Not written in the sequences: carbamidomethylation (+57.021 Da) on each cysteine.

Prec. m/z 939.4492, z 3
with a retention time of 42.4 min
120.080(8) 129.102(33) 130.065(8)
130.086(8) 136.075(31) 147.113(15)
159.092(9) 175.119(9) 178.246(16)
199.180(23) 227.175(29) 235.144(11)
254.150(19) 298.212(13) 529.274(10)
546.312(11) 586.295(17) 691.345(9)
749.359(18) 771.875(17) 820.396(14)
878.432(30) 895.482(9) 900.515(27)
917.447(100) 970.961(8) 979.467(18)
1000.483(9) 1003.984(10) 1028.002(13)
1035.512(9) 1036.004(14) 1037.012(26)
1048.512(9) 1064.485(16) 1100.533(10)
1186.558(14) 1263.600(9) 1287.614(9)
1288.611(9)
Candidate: ILAYSGLM(+15.99)EDKEVTWM(+15.99)PAYGPEQR (prob. 90%)
Precursor error: +2.2 ppm | Intensity explained: 49% | Stretches of unproven order: Y4-W15, P21-Q23
Labelled peaks:
120.080(8)[?] 129.102(33)[?] 130.065(8)[?]
130.086(8)[?] 136.075(31)[imm(Y)] 147.113(15)[?]
159.092(9)[imm(W)] 175.119(9)[y1] 178.246(16)[?]
199.180(23)[a2] 227.175(29)[b2] 235.144(11)[?]
254.150(19)[?] 298.212(13)[b3] 529.274(10)[y4]
546.312(11)[?] 586.295(17)[y5] 691.345(9)[?]
749.359(18)[y6] 771.875(17)[?] 820.396(14)[y7]
878.432(30)[?] 895.482(9)[?] 900.515(27)[?]
917.447(100)[y8] 970.961(8)[?] 979.467(18)[?]
1000.483(9)[y9-CH4SO] 1003.984(10)[?] 1028.002(13)[?]
1035.512(9)[?] 1036.004(14)[?] 1037.012(26)[?]
1048.512(9)[?] 1064.485(16)[y9] 1100.533(10)[?]
1186.558(14)[y10-CH4SO] 1263.600(9)[?] 1287.614(9)[y11-CH4SO]
1288.611(9)[y11-CH4SO isotope]

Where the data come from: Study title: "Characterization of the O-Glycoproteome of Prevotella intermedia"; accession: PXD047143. Derived from Prevotella intermedia ATCC 25611 = DSM 20706. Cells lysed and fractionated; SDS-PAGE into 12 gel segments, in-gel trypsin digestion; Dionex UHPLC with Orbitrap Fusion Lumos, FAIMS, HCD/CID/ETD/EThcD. Enzymatic digestion was performed using trypsin. Spectra from Orbitrap Fusion Lumos.